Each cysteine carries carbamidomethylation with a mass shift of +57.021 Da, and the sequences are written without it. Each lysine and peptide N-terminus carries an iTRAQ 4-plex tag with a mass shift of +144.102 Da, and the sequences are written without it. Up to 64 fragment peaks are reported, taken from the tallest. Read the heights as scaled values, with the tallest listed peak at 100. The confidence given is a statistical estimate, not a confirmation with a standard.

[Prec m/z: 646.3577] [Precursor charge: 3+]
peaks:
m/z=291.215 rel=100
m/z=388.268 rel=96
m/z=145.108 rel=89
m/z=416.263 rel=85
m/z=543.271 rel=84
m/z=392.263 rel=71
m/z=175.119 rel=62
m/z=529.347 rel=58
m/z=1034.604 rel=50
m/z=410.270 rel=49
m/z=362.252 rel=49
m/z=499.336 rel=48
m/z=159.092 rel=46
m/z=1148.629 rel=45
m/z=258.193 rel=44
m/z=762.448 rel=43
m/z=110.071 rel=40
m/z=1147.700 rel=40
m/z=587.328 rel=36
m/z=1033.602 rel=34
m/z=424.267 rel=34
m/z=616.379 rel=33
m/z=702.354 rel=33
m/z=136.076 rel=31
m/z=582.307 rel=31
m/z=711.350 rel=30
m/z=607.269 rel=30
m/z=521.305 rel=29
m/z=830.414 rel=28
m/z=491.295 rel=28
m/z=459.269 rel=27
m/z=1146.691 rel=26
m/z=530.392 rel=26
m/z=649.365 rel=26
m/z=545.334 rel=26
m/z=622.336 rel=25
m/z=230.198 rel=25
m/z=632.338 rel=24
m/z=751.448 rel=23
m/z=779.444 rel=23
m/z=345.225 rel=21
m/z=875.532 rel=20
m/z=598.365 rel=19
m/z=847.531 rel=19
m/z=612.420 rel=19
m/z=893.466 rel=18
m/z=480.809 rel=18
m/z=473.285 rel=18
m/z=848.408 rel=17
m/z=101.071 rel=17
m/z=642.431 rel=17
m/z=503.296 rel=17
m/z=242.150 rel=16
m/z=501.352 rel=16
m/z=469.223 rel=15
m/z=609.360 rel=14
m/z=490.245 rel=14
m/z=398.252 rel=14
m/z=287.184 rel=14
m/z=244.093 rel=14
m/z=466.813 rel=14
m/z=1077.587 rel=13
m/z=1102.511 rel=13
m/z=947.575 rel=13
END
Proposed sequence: LKPGYLEQLPGM[+15.9949]MR, toss-up; or LKPGYLEQLPGMM[+15.9949]R, toss-up
Protein match: Glutathione S-transferase Mu 7 (Gstm7, Q80W21); Residues: 123-136; Taxon: Mus musculus
Peak labels for the leading candidate:
- imm Q, 101.071
- imm Y, 136.076
- cleaved tag, 145.108
- y1, 175.119
- a1, 230.198
- b1, 258.193
- b5 2+, 424.267
- b6 2+, 480.809
- b2, 530.392
- y5-CH4SO, 543.271
- b7 2+, 545.334
- y5, 607.269
- b8 2+, 609.360
- b5, 847.531
- y7, 848.408

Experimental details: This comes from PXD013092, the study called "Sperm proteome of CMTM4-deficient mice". The sample derives from Mus musculus. Sample details: material: sperm; itraq mix: Cmtm4 knockout and wild type. Protease used: trypsin. Mass spectrometer: Q Exactive.